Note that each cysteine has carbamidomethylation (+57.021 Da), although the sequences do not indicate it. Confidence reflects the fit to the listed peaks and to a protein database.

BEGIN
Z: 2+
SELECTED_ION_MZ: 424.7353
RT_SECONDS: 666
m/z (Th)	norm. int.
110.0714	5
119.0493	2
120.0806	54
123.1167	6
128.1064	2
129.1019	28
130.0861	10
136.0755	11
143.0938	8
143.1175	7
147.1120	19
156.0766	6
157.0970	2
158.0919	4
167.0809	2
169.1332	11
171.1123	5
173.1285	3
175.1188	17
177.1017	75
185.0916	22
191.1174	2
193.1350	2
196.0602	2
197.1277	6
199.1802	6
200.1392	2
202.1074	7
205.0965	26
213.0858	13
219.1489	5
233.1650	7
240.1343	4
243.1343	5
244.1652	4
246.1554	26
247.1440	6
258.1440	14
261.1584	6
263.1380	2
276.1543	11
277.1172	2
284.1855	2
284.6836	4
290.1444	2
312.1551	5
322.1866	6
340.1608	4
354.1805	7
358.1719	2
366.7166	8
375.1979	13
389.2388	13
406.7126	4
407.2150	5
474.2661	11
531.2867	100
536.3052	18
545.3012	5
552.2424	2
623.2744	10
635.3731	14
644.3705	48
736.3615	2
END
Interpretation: GFLGVEAR (0.99)
Calculated monoisotopic mass: 847.4552 Da
Precursor mass error: +1.0 ppm
Backbone bonds with an ion: 6 of 7
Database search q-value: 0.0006
Neutral mass: 847.456 Da
Order taken from the database: G1-F2
Fragment assignments: 175.12 [y1], 246.16 [y2], 531.29 [y5], 644.37 [y6], 205.10 [b2], 375.20 [b4], 474.27 [b5], 158.09 [y1-NH3], 358.17 [y3-NH3], 177.10 [a2], 129.10 [int GV-CO], 143.12 [int LG-CO], 157.10 [int GV], 171.11 [int LG], 233.17 [int FL-CO], 261.16 [int FL], 120.08 [F immonium]

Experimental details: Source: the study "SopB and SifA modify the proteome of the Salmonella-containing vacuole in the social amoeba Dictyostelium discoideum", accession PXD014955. Species in the dataset: Dictyostelium discoideum and Salmonella enterica subsp. enterica serovar Typhimurium str. 14028S. The study asks how the Salmonella Typhimurium effectors SopB and SifA remodel the Salmonella-containing vacuole in the amoeba Dictyostelium discoideum. Fractions enriched in the vacuoles were isolated from amoebae infected with wild-type, sopB or sifA bacteria and analysed by gel-fractionated shotgun proteomics. The sample: fraction: gel slice 2. Protein cleavage by trypsin. MS2 spectra: HCD, acquired on Q Exactive.